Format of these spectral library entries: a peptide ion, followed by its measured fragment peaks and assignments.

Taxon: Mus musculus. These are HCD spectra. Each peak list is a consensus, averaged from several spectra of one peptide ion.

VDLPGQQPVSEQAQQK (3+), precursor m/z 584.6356
* Peak: 1014.524 / 468 = y9+
* Peak: 997.497 / 63 = y9-NH3+
* Peak: 917.472 / 107 = y8+
* Peak: 818.402 / 606 = y7+
* Peak: 801.378 / 60 = y7-NH3+
* Peak: 740.357 / 71
* Peak: 738.382 / 94 = b7+
* Peak: 731.370 / 103 = y6+
* Peak: 713.364 / 91 = y6-H2O+
* Peak: 712.860 / 81 = y13++
* Peak: 612.302 / 87 = internal PVSEQA
* Peak: 610.321 / 76 = b6+
* Peak: 602.328 / 125 = y5+
* Peak: 544.237 / 52
* Peak: 541.264 / 52 = internal PVSEQ
* Peak: 524.284 / 72
* Peak: 523.254 / 42
* Peak: 508.253 / 58 = internal PGQQP
* Peak: 497.239 / 57
* Peak: 482.262 / 65 = b5+
* Peak: 474.268 / 233 = y4+
* Peak: 416.179 / 95 = internal SEQA
* Peak: 411.200 / 461 = internal PGQQ
* Peak: 403.231 / 102 = y3+
* Peak: 396.225 / 55 = internal LPGQ
* Peak: 394.172 / 107
* Peak: 386.205 / 120 = y3-NH3+
* Peak: 385.221 / 101 = y3-H2O+
* Peak: 383.205 / 80
* Peak: 370.565 / 999
* Peak: 369.178 / 72
* Peak: 345.141 / 144 = internal SEQ
* Peak: 328.188 / 115 = b3+
* Peak: 328.163 / 78 = internal QAQ
* Peak: 314.147 / 51 = internal GQQ
* Peak: 311.136 / 84
* Peak: 305.665 / 51
* Peak: 300.168 / 246
* Peak: 297.120 / 45
* Peak: 284.162 / 46 = internal PVS
* Peak: 283.141 / 653 = internal PGQ
* Peak: 275.172 / 153 = y2+
* Peak: 258.146 / 185 = y2-NH3+
* Peak: 257.162 / 115 = y2-H2O+
* Peak: 257.125 / 82
* Peak: 255.146 / 107
* Peak: 240.099 / 188
* Peak: 217.082 / 54
* Peak: 215.104 / 457 = b2+
* Peak: 212.104 / 46
* Peak: 200.104 / 89
* Peak: 197.129 / 76
* Peak: 187.108 / 290 = a2+
* Peak: 186.088 / 78
* Peak: 172.109 / 220
* Peak: 171.150 / 50
* Peak: 169.134 / 302
* Peak: 169.098 / 93
* Peak: 155.082 / 93
* Peak: 147.113 / 111 = y1+
* Peak: 130.087 / 44 = y1-NH3+
* Peak: 129.103 / 169 = y1-H2O+
* Peak: 129.066 / 107
* Peak: 101.071 / 468 = Q immonium
Confidence: near certain

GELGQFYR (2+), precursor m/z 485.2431
* Peak: 783.412 / 288 = y6+
* Peak: 670.325 / 846 = y5+
* Peak: 653.296 / 106 = y5-NH3+
* Peak: 613.300 / 106 = y4+
* Peak: 499.388 / 31
* Peak: 468.220 / 57
* Peak: 384.522 / 36
* Peak: 366.697 / 29
* Peak: 349.358 / 30
* Peak: 338.179 / 118 = y2+
* Peak: 321.152 / 41 = y2-NH3+
* Peak: 299.167 / 56 = internal LGQ
* Peak: 283.139 / 51
* Peak: 258.489 / 26
* Peak: 254.148 / 29
* Peak: 231.109 / 31
* Peak: 226.511 / 30
* Peak: 187.070 / 522 = b2+
* Peak: 186.085 / 134 = internal GQ
* Peak: 175.117 / 300 = y1+
* Peak: 171.111 / 59 = internal LG
* Peak: 159.075 / 442 = a2+
* Peak: 157.647 / 27
* Peak: 143.116 / 35 = internal LG-CO
* Peak: 141.064 / 331
* Peak: 136.074 / 124 = Y immonium
* Peak: 124.038 / 54
* Peak: 120.080 / 39 = F immonium
* Peak: 102.054 / 195 = E immonium
* Peak: 101.070 / 68 = Q immonium
* Peak: 86.096 / 999 = L/I immonium
* Peak: 84.044 / 63 = E-H2O immonium
* Peak: 75.055 / 34
* Peak: 70.065 / 125
Confidence: near certain